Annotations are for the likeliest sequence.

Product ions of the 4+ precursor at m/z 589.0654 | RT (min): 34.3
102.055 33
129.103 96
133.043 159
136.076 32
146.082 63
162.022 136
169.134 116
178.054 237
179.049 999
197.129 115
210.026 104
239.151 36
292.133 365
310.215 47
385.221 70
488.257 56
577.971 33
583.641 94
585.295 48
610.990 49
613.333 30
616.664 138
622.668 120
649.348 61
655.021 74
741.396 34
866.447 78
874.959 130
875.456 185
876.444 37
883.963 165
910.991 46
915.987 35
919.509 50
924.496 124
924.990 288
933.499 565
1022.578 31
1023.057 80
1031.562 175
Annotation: 102.055 imm E; 133.043 imm C(cam); 169.134 int(VP-CO); 179.049 y1; 197.129 int(VP); 239.151 b2-H2O; 292.133 y2; 310.215 int(PVL); 385.221 b3; 488.257 y4; 622.668 b18+++; 655.021 b19+++; 741.396 y7-H2O; 874.959 b17-H2O++; 875.456 b17-NH3++; 883.963 b17++; 924.496 b8; 924.990 b18-NH3++; 933.499 b18++; 1023.057 b20-NH3++; 1031.562 b20++
Likeliest peptide: QKQPEKNAGPTARTSATVPVLC[+57.0215]
Probability: 90%
Modified residues: carbamidomethylation on C22 | Calculated mass: 2352.2220 Da | Error: +4.5 ppm | Explained intensity: 74% | Cleavages seen: 7 of 21 | Stretches of unproven order: Q1-Q3, P4-A8, G9-T17

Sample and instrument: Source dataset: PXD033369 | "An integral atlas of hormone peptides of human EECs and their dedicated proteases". Sample: Homo sapiens. Sample conditions: genotype: wild type. No protease digestion was performed before the peptides were measured. Acquired on Orbitrap Exploris 480.